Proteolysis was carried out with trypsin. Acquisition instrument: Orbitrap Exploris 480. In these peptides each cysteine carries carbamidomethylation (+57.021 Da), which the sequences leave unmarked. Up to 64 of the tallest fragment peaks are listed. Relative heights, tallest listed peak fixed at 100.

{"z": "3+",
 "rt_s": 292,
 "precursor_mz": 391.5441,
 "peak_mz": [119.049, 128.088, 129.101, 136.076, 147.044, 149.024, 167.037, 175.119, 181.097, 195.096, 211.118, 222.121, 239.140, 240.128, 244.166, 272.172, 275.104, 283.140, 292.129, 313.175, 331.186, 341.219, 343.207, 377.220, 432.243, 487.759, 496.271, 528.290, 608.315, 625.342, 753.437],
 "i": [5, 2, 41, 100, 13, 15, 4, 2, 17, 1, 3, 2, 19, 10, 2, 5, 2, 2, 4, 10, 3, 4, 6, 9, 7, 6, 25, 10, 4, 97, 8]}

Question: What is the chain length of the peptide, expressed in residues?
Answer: 10 residues in total.

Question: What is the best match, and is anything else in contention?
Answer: {"YQQKPGQAPR": 0.99}

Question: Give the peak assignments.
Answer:
136.076: Imm-Y
625.342: y6
528.290: y5
313.175: y6++
377.220: y7++
753.437: y7
343.207: y3
272.172: y2
608.315: y6-NH3
292.129: b2
275.104: b2-NH3
175.119: y1
283.140: int PGQ

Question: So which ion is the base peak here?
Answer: m/z 136.076 represents Imm-Y, namely the immonium ion of tyrosine.